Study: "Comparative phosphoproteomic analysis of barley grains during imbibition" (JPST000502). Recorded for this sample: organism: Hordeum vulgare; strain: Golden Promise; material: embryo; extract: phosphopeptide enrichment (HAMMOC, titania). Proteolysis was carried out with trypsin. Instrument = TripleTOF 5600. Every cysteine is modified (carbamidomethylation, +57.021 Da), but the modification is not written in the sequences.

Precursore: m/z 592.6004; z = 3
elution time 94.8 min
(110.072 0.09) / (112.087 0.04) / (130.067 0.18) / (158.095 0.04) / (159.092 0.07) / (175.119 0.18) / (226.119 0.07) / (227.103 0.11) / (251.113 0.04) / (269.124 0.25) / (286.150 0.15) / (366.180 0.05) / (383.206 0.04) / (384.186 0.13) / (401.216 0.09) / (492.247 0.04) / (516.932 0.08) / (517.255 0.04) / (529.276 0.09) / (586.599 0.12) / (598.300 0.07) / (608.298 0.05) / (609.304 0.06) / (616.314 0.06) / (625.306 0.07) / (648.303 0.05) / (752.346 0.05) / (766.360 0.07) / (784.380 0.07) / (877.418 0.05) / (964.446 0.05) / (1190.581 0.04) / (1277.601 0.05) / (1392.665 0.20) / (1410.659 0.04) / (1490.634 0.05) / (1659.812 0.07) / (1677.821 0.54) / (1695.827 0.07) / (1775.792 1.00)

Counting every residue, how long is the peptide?
The peptide is 14 residues long.

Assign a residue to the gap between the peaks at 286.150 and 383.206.
Delta = 97.056; match: proline (P) (residue mass 97.053).

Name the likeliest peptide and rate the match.
ERPPEREWS[+79.9663]GAPER, probability 0.99

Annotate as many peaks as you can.
imm(R-NH3)	112.087
y1-NH3	158.095
imm(W)	159.092
y1	175.119
internal-GAP	226.119
internal-PE	227.103
b2-NH3	269.124
b2	286.150
b3-NH3	366.180
b3	383.206
y3-NH3	384.186
y3	401.216
y5	529.276
parent-H2O^3	586.599
y6-H3PO4	598.300
b5	609.304
y11-H3PO4^2	648.303
b13-H3PO4^2	752.346
y7-H3PO4	784.380
b7-NH3	877.418
b11-H3PO4	1277.601
y12-H3PO4	1392.665
y12	1490.634
parent	1775.792

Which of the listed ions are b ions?
b2, b3 and b5.